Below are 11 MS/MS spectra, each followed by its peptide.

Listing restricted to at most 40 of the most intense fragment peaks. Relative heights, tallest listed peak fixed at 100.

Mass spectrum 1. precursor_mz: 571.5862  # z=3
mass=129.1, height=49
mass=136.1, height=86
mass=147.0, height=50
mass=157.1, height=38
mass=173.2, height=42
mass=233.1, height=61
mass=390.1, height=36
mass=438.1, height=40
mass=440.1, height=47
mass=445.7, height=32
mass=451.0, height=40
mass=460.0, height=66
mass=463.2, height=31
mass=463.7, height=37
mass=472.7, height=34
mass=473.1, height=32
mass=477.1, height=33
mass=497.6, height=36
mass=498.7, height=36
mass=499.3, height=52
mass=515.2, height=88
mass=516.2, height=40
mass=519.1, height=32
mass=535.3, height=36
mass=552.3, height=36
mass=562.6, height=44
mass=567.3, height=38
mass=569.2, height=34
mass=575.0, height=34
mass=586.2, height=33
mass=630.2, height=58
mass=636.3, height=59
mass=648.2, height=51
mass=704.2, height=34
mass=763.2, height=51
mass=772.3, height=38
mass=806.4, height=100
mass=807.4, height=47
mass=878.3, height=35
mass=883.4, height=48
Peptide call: M[+15.9949]C[+57.0215]M[+15.9949]DSLHAVTGPYAK
Reliability: probable, 90%
Ions assigned:
mass=129.1, height=49 <y_1-H2O>
mass=136.1, height=86 <immonium Y>
mass=147.0, height=50 <y_1>
mass=157.1, height=38 <none>
mass=173.2, height=42 <none>
mass=233.1, height=61 <none>
mass=390.1, height=36 <none>
mass=438.1, height=40 <none>
mass=440.1, height=47 <none>
mass=445.7, height=32 <none>
mass=451.0, height=40 <none>
mass=460.0, height=66 <none>
mass=463.2, height=31 <none>
mass=463.7, height=37 <none>
mass=472.7, height=34 <y_9++>
mass=473.1, height=32 <none>
mass=477.1, height=33 <none>
mass=497.6, height=36 <none>
mass=498.7, height=36 <none>
mass=499.3, height=52 <none>
mass=515.2, height=88 <none>
mass=516.2, height=40 <none>
mass=519.1, height=32 <none>
mass=535.3, height=36 <y_5>
mass=552.3, height=36 <none>
mass=562.6, height=44 <none>
mass=567.3, height=38 <none>
mass=569.2, height=34 <none>
mass=575.0, height=34 <none>
mass=586.2, height=33 <none>
mass=630.2, height=58 <y_12++>
mass=636.3, height=59 <y_6>
mass=648.2, height=51 <none>
mass=704.2, height=34 <none>
mass=763.2, height=51 <none>
mass=772.3, height=38 <none>
mass=806.4, height=100 <y_8>
mass=807.4, height=47 <y_8 13C>
mass=878.3, height=35 <none>
mass=883.4, height=48 <none>

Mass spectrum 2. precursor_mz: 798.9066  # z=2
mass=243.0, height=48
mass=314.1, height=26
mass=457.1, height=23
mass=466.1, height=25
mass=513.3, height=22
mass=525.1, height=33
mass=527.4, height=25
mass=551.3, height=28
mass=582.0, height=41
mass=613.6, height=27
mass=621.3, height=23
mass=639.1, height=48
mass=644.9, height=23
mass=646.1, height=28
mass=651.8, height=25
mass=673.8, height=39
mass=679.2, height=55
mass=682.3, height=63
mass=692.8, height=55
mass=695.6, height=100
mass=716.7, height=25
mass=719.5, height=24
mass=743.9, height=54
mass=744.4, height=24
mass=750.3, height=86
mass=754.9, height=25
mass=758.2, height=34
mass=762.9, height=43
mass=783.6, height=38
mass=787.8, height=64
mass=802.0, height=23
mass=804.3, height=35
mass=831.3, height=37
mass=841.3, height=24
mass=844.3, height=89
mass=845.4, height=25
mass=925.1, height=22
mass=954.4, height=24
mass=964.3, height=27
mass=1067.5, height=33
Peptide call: SNSQLLTNGMLYGAK
Reliability: probable, 90%
Ions assigned:
mass=243.0, height=48 <none>
mass=314.1, height=26 <none>
mass=457.1, height=23 <none>
mass=466.1, height=25 <none>
mass=513.3, height=22 <b_5-NH3>
mass=525.1, height=33 <none>
mass=527.4, height=25 <none>
mass=551.3, height=28 <y_5>
mass=582.0, height=41 <none>
mass=613.6, height=27 <none>
mass=621.3, height=23 <none>
mass=639.1, height=48 <none>
mass=644.9, height=23 <none>
mass=646.1, height=28 <y_12-H2O++>
mass=651.8, height=25 <none>
mass=673.8, height=39 <none>
mass=679.2, height=55 <none>
mass=682.3, height=63 <y_6>
mass=692.8, height=55 <none>
mass=695.6, height=100 <none>
mass=716.7, height=25 <none>
mass=719.5, height=24 <none>
mass=743.9, height=54 <none>
mass=744.4, height=24 <b_7>
mass=750.3, height=86 <none>
mass=754.9, height=25 <none>
mass=758.2, height=34 <none>
mass=762.9, height=43 <none>
mass=783.6, height=38 <none>
mass=787.8, height=64 <none>
mass=802.0, height=23 <none>
mass=804.3, height=35 <none>
mass=831.3, height=37 <none>
mass=841.3, height=24 <b_8-NH3>
mass=844.3, height=89 <none>
mass=845.4, height=25 <none>
mass=925.1, height=22 <none>
mass=954.4, height=24 <y_9>
mass=964.3, height=27 <none>
mass=1067.5, height=33 <y_10>

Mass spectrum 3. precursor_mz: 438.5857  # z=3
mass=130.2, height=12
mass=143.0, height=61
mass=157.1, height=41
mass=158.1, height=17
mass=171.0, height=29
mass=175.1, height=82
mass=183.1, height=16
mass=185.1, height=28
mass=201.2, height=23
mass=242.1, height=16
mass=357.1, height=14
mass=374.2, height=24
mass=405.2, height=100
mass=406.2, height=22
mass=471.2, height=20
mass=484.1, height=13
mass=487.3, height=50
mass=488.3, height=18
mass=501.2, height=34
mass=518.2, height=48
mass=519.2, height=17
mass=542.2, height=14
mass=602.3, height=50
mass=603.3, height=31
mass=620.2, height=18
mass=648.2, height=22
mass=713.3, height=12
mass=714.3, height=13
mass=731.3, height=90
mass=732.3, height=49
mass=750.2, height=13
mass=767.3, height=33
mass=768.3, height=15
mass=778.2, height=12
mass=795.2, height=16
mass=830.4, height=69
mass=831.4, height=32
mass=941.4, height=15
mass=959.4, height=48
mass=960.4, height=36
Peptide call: LAGIEVEDIAKR
Reliability: secure, 99%
Ions assigned:
mass=130.2, height=12 <none>
mass=143.0, height=61 <none>
mass=157.1, height=41 <a_2>
mass=158.1, height=17 <none>
mass=171.0, height=29 <none>
mass=175.1, height=82 <y_1>
mass=183.1, height=16 <none>
mass=185.1, height=28 <b_2>
mass=201.2, height=23 <none>
mass=242.1, height=16 <b_3>
mass=357.1, height=14 <none>
mass=374.2, height=24 <y_3>
mass=405.2, height=100 <b_8-H2O++>
mass=406.2, height=22 <none>
mass=471.2, height=20 <b_9++ or y_8-H2O++>
mass=484.1, height=13 <b_5>
mass=487.3, height=50 <y_4>
mass=488.3, height=18 <y_4 13C>
mass=501.2, height=34 <none>
mass=518.2, height=48 <none>
mass=519.2, height=17 <none>
mass=542.2, height=14 <none>
mass=602.3, height=50 <y_5>
mass=603.3, height=31 <none>
mass=620.2, height=18 <none>
mass=648.2, height=22 <none>
mass=713.3, height=12 <y_6-H2O>
mass=714.3, height=13 <y_6-NH3>
mass=731.3, height=90 <y_6>
mass=732.3, height=49 <y_6 13C>
mass=750.2, height=13 <none>
mass=767.3, height=33 <none>
mass=768.3, height=15 <none>
mass=778.2, height=12 <none>
mass=795.2, height=16 <none>
mass=830.4, height=69 <y_7>
mass=831.4, height=32 <y_7 13C>
mass=941.4, height=15 <y_8-H2O>
mass=959.4, height=48 <y_8>
mass=960.4, height=36 <y_8 13C>

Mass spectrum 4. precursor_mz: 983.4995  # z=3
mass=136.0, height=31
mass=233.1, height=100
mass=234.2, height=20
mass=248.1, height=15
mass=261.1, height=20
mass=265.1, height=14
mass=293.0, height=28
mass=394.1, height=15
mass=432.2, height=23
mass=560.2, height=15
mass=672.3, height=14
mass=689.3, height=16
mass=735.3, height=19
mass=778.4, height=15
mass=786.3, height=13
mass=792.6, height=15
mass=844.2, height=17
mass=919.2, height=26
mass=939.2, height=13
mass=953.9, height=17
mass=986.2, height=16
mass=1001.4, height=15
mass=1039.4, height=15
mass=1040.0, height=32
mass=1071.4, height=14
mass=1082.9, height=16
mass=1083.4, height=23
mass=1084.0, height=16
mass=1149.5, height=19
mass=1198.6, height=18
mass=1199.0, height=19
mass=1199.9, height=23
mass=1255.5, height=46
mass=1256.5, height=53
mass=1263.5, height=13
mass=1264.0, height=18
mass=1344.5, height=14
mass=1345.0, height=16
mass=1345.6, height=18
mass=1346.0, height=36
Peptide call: FIYETMYILRPDMTEEKVEQAITK
Reliability: probable, 90%
Ions assigned:
mass=136.0, height=31 <immonium Y>
mass=233.1, height=100 <a_2>
mass=234.2, height=20 <none>
mass=248.1, height=15 <y_2>
mass=261.1, height=20 <b_2>
mass=265.1, height=14 <none>
mass=293.0, height=28 <none>
mass=394.1, height=15 <none>
mass=432.2, height=23 <y_4>
mass=560.2, height=15 <y_5>
mass=672.3, height=14 <y_6-NH3>
mass=689.3, height=16 <y_6>
mass=735.3, height=19 <none>
mass=778.4, height=15 <none>
mass=786.3, height=13 <none>
mass=792.6, height=15 <none>
mass=844.2, height=17 <none>
mass=919.2, height=26 <none>
mass=939.2, height=13 <none>
mass=953.9, height=17 <none>
mass=986.2, height=16 <none>
mass=1001.4, height=15 <y_17++>
mass=1039.4, height=15 <none>
mass=1040.0, height=32 <none>
mass=1071.4, height=14 <none>
mass=1082.9, height=16 <y_18++>
mass=1083.4, height=23 <none>
mass=1084.0, height=16 <none>
mass=1149.5, height=19 <none>
mass=1198.6, height=18 <none>
mass=1199.0, height=19 <y_20++>
mass=1199.9, height=23 <none>
mass=1255.5, height=46 <none>
mass=1256.5, height=53 <none>
mass=1263.5, height=13 <y_21++>
mass=1264.0, height=18 <none>
mass=1344.5, height=14 <none>
mass=1345.0, height=16 <y_22++>
mass=1345.6, height=18 <none>
mass=1346.0, height=36 <none>

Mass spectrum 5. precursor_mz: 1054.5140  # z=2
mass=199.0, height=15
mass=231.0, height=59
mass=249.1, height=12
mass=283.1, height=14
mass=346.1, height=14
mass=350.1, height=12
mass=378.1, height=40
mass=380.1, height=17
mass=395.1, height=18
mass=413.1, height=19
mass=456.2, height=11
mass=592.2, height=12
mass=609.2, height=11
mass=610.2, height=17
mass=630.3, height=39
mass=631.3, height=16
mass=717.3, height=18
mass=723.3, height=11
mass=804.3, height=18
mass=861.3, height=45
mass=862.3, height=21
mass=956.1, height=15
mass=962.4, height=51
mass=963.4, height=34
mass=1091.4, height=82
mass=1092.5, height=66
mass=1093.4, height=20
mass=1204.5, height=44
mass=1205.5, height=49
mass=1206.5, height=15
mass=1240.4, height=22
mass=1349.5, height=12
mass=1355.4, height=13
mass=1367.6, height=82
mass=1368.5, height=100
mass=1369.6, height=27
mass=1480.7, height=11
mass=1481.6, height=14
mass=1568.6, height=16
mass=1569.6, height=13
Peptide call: TEFYSIYIETGSSPLSGTR
Reliability: secure, 99%
Ions assigned:
mass=199.0, height=15 <none>
mass=231.0, height=59 <b_2>
mass=249.1, height=12 <none>
mass=283.1, height=14 <none>
mass=346.1, height=14 <none>
mass=350.1, height=12 <a_3>
mass=378.1, height=40 <b_3>
mass=380.1, height=17 <none>
mass=395.1, height=18 <none>
mass=413.1, height=19 <none>
mass=456.2, height=11 <none>
mass=592.2, height=12 <none>
mass=609.2, height=11 <none>
mass=610.2, height=17 <b_5-H2O>
mass=630.3, height=39 <y_6>
mass=631.3, height=16 <y_6 13C>
mass=717.3, height=18 <y_7>
mass=723.3, height=11 <b_6-H2O>
mass=804.3, height=18 <y_8>
mass=861.3, height=45 <y_9>
mass=862.3, height=21 <y_9 13C>
mass=956.1, height=15 <none>
mass=962.4, height=51 <y_10>
mass=963.4, height=34 <y_10 13C>
mass=1091.4, height=82 <y_11>
mass=1092.5, height=66 <y_11 13C>
mass=1093.4, height=20 <none>
mass=1204.5, height=44 <y_12>
mass=1205.5, height=49 <none>
mass=1206.5, height=15 <none>
mass=1240.4, height=22 <none>
mass=1349.5, height=12 <none>
mass=1355.4, height=13 <none>
mass=1367.6, height=82 <y_13>
mass=1368.5, height=100 <none>
mass=1369.6, height=27 <none>
mass=1480.7, height=11 <y_14>
mass=1481.6, height=14 <none>
mass=1568.6, height=16 <none>
mass=1569.6, height=13 <none>

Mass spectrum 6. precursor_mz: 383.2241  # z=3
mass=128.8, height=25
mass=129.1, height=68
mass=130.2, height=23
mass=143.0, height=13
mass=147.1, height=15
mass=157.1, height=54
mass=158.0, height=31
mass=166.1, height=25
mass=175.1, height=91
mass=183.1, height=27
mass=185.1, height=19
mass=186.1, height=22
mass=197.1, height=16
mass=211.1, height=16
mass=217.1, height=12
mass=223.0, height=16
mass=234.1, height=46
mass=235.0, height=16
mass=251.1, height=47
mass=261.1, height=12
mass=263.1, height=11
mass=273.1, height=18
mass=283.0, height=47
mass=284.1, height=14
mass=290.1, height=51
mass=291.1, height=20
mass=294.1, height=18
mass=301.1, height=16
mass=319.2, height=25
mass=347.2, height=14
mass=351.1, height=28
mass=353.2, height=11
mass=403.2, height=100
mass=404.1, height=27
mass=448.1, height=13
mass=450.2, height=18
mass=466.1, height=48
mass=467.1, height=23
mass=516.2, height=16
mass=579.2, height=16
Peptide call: IHPLNGLIDR
Reliability: secure, 99%
Ions assigned:
mass=128.8, height=25 <none>
mass=129.1, height=68 <none>
mass=130.2, height=23 <none>
mass=143.0, height=13 <none>
mass=147.1, height=15 <none>
mass=157.1, height=54 <y_1-H2O>
mass=158.0, height=31 <none>
mass=166.1, height=25 <none>
mass=175.1, height=91 <y_1>
mass=183.1, height=27 <none>
mass=185.1, height=19 <none>
mass=186.1, height=22 <none>
mass=197.1, height=16 <none>
mass=211.1, height=16 <none>
mass=217.1, height=12 <none>
mass=223.0, height=16 <a_2>
mass=234.1, height=46 <none>
mass=235.0, height=16 <none>
mass=251.1, height=47 <b_2>
mass=261.1, height=12 <none>
mass=263.1, height=11 <none>
mass=273.1, height=18 <y_2-NH3>
mass=283.0, height=47 <none>
mass=284.1, height=14 <none>
mass=290.1, height=51 <y_2>
mass=291.1, height=20 <none>
mass=294.1, height=18 <none>
mass=301.1, height=16 <none>
mass=319.2, height=25 <none>
mass=347.2, height=14 <none>
mass=351.1, height=28 <none>
mass=353.2, height=11 <none>
mass=403.2, height=100 <y_3>
mass=404.1, height=27 <y_3 13C>
mass=448.1, height=13 <none>
mass=450.2, height=18 <none>
mass=466.1, height=48 <none>
mass=467.1, height=23 <none>
mass=516.2, height=16 <y_4>
mass=579.2, height=16 <none>

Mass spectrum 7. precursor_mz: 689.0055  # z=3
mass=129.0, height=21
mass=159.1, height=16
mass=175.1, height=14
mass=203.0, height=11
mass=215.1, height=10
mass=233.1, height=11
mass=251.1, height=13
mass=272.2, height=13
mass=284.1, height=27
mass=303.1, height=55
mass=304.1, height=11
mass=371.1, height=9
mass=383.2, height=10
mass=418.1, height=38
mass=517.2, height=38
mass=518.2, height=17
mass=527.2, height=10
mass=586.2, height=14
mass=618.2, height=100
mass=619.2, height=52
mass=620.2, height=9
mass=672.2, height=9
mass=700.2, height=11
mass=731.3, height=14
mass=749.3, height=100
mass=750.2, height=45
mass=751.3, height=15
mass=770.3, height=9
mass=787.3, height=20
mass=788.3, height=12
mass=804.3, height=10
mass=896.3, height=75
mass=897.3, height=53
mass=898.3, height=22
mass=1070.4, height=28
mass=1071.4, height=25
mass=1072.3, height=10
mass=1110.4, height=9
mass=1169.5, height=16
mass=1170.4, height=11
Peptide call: IKSEGANSPADVFMTVDAGR
Reliability: secure, 98%
Ions assigned:
mass=129.0, height=21 <none>
mass=159.1, height=16 <none>
mass=175.1, height=14 <y_1>
mass=203.0, height=11 <none>
mass=215.1, height=10 <y_2-NH3>
mass=233.1, height=11 <none>
mass=251.1, height=13 <none>
mass=272.2, height=13 <none>
mass=284.1, height=27 <none>
mass=303.1, height=55 <y_3>
mass=304.1, height=11 <none>
mass=371.1, height=9 <none>
mass=383.2, height=10 <none>
mass=418.1, height=38 <y_4>
mass=517.2, height=38 <y_5>
mass=518.2, height=17 <y_5 13C>
mass=527.2, height=10 <b_11-NH3++ or b_11-H2O++>
mass=586.2, height=14 <b_6>
mass=618.2, height=100 <y_6>
mass=619.2, height=52 <y_6 13C>
mass=620.2, height=9 <none>
mass=672.2, height=9 <none>
mass=700.2, height=11 <b_7>
mass=731.3, height=14 <y_7-H2O or y_14-H2O++>
mass=749.3, height=100 <y_7>
mass=750.2, height=45 <y_7 13C>
mass=751.3, height=15 <none>
mass=770.3, height=9 <b_8-NH3>
mass=787.3, height=20 <b_8>
mass=788.3, height=12 <b_8 13C>
mass=804.3, height=10 <y_16++>
mass=896.3, height=75 <y_8>
mass=897.3, height=53 <y_8 13C>
mass=898.3, height=22 <none>
mass=1070.4, height=28 <b_11>
mass=1071.4, height=25 <none>
mass=1072.3, height=10 <none>
mass=1110.4, height=9 <y_10>
mass=1169.5, height=16 <b_12>
mass=1170.4, height=11 <b_12 13C>

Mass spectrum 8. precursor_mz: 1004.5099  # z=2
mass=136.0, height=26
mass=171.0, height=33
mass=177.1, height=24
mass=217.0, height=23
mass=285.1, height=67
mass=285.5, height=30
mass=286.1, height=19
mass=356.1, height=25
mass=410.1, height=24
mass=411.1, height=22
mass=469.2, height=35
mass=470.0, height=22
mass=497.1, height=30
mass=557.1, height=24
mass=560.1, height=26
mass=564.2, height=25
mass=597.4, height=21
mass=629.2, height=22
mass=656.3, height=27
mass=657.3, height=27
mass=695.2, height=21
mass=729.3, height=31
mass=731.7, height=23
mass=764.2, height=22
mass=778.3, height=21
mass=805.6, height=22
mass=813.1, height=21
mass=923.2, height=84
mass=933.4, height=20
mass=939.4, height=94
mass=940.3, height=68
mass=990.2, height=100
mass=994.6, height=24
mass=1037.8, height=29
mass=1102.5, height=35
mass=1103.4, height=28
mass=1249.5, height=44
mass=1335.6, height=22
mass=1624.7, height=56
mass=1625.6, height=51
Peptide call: GINVPFMFYPSVPQNAAR
Reliability: probable, 90%
Ions assigned:
mass=136.0, height=26 <immonium Y>
mass=171.0, height=33 <b_2>
mass=177.1, height=24 <none>
mass=217.0, height=23 <none>
mass=285.1, height=67 <b_3>
mass=285.5, height=30 <none>
mass=286.1, height=19 <none>
mass=356.1, height=25 <a_4>
mass=410.1, height=24 <none>
mass=411.1, height=22 <none>
mass=469.2, height=35 <none>
mass=470.0, height=22 <none>
mass=497.1, height=30 <none>
mass=557.1, height=24 <none>
mass=560.1, height=26 <none>
mass=564.2, height=25 <none>
mass=597.4, height=21 <none>
mass=629.2, height=22 <none>
mass=656.3, height=27 <y_6>
mass=657.3, height=27 <none>
mass=695.2, height=21 <none>
mass=729.3, height=31 <none>
mass=731.7, height=23 <none>
mass=764.2, height=22 <y_13++>
mass=778.3, height=21 <none>
mass=805.6, height=22 <none>
mass=813.1, height=21 <y_14++>
mass=923.2, height=84 <none>
mass=933.4, height=20 <none>
mass=939.4, height=94 <y_9>
mass=940.3, height=68 <y_9 13C>
mass=990.2, height=100 <none>
mass=994.6, height=24 <none>
mass=1037.8, height=29 <none>
mass=1102.5, height=35 <y_10>
mass=1103.4, height=28 <y_10 13C>
mass=1249.5, height=44 <y_11>
mass=1335.6, height=22 <b_12-NH3>
mass=1624.7, height=56 <y_14>
mass=1625.6, height=51 <y_14 13C>

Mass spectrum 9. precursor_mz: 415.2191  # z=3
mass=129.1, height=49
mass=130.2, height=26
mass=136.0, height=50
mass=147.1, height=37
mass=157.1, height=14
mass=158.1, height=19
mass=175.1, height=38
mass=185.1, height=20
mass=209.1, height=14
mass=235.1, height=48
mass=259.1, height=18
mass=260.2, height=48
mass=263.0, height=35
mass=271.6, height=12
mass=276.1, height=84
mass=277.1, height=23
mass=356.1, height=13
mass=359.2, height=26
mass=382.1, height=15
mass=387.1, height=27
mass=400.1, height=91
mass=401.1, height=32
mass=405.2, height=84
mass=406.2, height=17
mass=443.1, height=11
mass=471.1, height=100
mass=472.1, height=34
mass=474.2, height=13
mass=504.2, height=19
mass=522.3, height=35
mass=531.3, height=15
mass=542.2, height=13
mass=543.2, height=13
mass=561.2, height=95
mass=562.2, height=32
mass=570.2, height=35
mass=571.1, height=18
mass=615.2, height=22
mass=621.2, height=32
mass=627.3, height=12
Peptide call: DFHAVIGVETR
Reliability: secure, 99%
Ions assigned:
mass=129.1, height=49 <none>
mass=130.2, height=26 <none>
mass=136.0, height=50 <none>
mass=147.1, height=37 <none>
mass=157.1, height=14 <y_1-H2O>
mass=158.1, height=19 <none>
mass=175.1, height=38 <y_1>
mass=185.1, height=20 <none>
mass=209.1, height=14 <none>
mass=235.1, height=48 <a_2>
mass=259.1, height=18 <none>
mass=260.2, height=48 <none>
mass=263.0, height=35 <b_2>
mass=271.6, height=12 <none>
mass=276.1, height=84 <y_2>
mass=277.1, height=23 <none>
mass=356.1, height=13 <none>
mass=359.2, height=26 <none>
mass=382.1, height=15 <b_3-H2O>
mass=387.1, height=27 <y_7++ or y_3-H2O>
mass=400.1, height=91 <b_3>
mass=401.1, height=32 <b_3 13C>
mass=405.2, height=84 <y_3>
mass=406.2, height=17 <y_3 13C>
mass=443.1, height=11 <a_4>
mass=471.1, height=100 <b_4>
mass=472.1, height=34 <b_4 13C>
mass=474.2, height=13 <none>
mass=504.2, height=19 <y_4>
mass=522.3, height=35 <none>
mass=531.3, height=15 <none>
mass=542.2, height=13 <none>
mass=543.2, height=13 <none>
mass=561.2, height=95 <y_5>
mass=562.2, height=32 <y_5 13C>
mass=570.2, height=35 <b_5>
mass=571.1, height=18 <none>
mass=615.2, height=22 <none>
mass=621.2, height=32 <none>
mass=627.3, height=12 <none>

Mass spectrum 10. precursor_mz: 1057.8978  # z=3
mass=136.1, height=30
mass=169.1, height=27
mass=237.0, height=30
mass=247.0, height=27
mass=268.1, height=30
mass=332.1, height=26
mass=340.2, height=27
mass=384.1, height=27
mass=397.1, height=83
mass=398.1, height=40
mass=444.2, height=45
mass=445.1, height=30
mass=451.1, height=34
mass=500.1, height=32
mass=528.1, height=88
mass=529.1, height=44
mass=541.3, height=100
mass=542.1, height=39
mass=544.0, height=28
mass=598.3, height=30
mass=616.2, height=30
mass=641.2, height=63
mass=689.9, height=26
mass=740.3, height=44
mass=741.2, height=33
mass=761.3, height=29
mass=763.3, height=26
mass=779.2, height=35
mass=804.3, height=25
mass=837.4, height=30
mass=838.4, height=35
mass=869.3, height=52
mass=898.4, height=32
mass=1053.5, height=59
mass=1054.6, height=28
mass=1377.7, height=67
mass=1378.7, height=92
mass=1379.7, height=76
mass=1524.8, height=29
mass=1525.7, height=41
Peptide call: YTADSQLPVAEMIVEFPNLGVNNKPALLK
Reliability: probable, 90%
Ions assigned:
mass=136.1, height=30 <immonium Y>
mass=169.1, height=27 <none>
mass=237.0, height=30 <a_2>
mass=247.0, height=27 <b_2-H2O>
mass=268.1, height=30 <none>
mass=332.1, height=26 <none>
mass=340.2, height=27 <none>
mass=384.1, height=27 <none>
mass=397.1, height=83 <none>
mass=398.1, height=40 <none>
mass=444.2, height=45 <y_4>
mass=445.1, height=30 <none>
mass=451.1, height=34 <b_4>
mass=500.1, height=32 <none>
mass=528.1, height=88 <none>
mass=529.1, height=44 <none>
mass=541.3, height=100 <y_5>
mass=542.1, height=39 <y_5 13C>
mass=544.0, height=28 <none>
mass=598.3, height=30 <none>
mass=616.2, height=30 <none>
mass=641.2, height=63 <none>
mass=689.9, height=26 <y_13++>
mass=740.3, height=44 <none>
mass=741.2, height=33 <none>
mass=761.3, height=29 <b_7-H2O>
mass=763.3, height=26 <y_14++>
mass=779.2, height=35 <b_7>
mass=804.3, height=25 <none>
mass=837.4, height=30 <none>
mass=838.4, height=35 <none>
mass=869.3, height=52 <none>
mass=898.4, height=32 <b_16++>
mass=1053.5, height=59 <y_10>
mass=1054.6, height=28 <y_10 13C>
mass=1377.7, height=67 <y_13>
mass=1378.7, height=92 <none>
mass=1379.7, height=76 <none>
mass=1524.8, height=29 <y_14>
mass=1525.7, height=41 <none>

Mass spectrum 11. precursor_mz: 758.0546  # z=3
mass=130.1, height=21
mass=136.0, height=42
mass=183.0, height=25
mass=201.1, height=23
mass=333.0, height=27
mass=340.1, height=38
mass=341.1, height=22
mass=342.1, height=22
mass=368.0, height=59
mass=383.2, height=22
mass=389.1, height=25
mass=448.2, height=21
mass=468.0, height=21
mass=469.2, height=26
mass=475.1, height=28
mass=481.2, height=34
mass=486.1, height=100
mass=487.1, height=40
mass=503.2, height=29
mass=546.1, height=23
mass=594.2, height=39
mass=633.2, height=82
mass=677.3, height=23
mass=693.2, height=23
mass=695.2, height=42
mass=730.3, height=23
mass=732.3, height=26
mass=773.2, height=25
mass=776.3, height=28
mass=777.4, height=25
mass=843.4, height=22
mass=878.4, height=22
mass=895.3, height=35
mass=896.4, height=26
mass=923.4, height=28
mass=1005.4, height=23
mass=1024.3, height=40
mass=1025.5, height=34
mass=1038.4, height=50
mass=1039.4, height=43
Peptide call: TEHILTVEDPIEYVFPNQK
Reliability: secure, 99%
Ions assigned:
mass=130.1, height=21 <none>
mass=136.0, height=42 <immonium Y>
mass=183.0, height=25 <none>
mass=201.1, height=23 <none>
mass=333.0, height=27 <none>
mass=340.1, height=38 <a_3>
mass=341.1, height=22 <none>
mass=342.1, height=22 <none>
mass=368.0, height=59 <b_3>
mass=383.2, height=22 <none>
mass=389.1, height=25 <y_3>
mass=448.2, height=21 <y_7++>
mass=468.0, height=21 <none>
mass=469.2, height=26 <y_4-NH3>
mass=475.1, height=28 <none>
mass=481.2, height=34 <b_4>
mass=486.1, height=100 <y_4>
mass=487.1, height=40 <y_4 13C>
mass=503.2, height=29 <none>
mass=546.1, height=23 <none>
mass=594.2, height=39 <b_5>
mass=633.2, height=82 <y_5>
mass=677.3, height=23 <b_6-H2O>
mass=693.2, height=23 <none>
mass=695.2, height=42 <b_6>
mass=730.3, height=23 <none>
mass=732.3, height=26 <y_6>
mass=773.2, height=25 <none>
mass=776.3, height=28 <b_7-H2O>
mass=777.4, height=25 <none>
mass=843.4, height=22 <none>
mass=878.4, height=22 <y_7-NH3>
mass=895.3, height=35 <y_7>
mass=896.4, height=26 <none>
mass=923.4, height=28 <b_8>
mass=1005.4, height=23 <none>
mass=1024.3, height=40 <y_8>
mass=1025.5, height=34 <none>
mass=1038.4, height=50 <b_9>
mass=1039.4, height=43 <none>

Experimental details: The sample analysed here came from Trichodesmium erythraeum IMS101. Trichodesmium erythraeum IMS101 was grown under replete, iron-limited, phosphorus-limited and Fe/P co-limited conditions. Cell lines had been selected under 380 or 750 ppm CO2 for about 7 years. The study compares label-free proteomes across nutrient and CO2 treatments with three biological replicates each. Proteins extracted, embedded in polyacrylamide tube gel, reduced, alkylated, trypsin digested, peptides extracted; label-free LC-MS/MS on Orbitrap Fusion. Proteins were subjected to digestion with trypsin. Instrument = Orbitrap Fusion. The fragment scans are low resolution (about ±0.5 m/z).